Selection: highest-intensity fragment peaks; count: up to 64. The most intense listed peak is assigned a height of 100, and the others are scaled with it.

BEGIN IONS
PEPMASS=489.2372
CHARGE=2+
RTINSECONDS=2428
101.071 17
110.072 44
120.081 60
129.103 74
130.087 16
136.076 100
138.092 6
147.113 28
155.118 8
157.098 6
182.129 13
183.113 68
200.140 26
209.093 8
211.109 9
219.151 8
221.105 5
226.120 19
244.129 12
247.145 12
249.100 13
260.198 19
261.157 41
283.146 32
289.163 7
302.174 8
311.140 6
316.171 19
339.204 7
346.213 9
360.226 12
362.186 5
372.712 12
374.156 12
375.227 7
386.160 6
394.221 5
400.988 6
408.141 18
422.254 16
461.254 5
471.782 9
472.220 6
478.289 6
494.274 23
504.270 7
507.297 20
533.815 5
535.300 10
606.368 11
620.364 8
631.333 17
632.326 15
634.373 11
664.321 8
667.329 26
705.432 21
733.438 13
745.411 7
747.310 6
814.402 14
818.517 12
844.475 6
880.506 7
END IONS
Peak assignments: 120.081 -> imm. F | 129.103 -> y1-H2O+ | 130.087 -> y1-NH3+ | 136.076 -> imm. Y | 147.113 -> y1+ | 260.198 -> y2+ | 283.146 -> a2+ | 311.140 -> b2+ | 375.227 -> y3+ | 408.141 -> int YED | 504.270 -> y4+ | 667.329 -> y5+ | 814.402 -> y6+
Peptide call: YFYEDLK, secure
Modifications: none | Theoretical neutral mass: 976.4542 Da | Precursor mass error: +5.8 ppm | Share of listed intensity explained: 38% | Cleavages seen: 6 of 6 | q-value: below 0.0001 | Protein match: Protein CBP3, mitochondrial (CBP3, P21560) | Protein's organism: Saccharomyces cerevisiae | Measured neutral mass: 976.460 Da | Residues the ladder does not order: none
Probably mixed in: QVGVQHIVVFVNK, charge 3, m/z 489.62; its peaks: 261.157 -> y2+ | 360.226 -> y3+ | 507.297 -> y4+ | 705.432 -> y6+ | 818.517 -> y7+

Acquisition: Species of origin: Saccharomyces cerevisiae. Conditions of this sample: material: mitochondria; genotype: wild type; method: Orbitrap Exploris 480, DDA positive mode. Proteins were cut into peptides with trypsin. For these spectra the fragmentation method was HCD.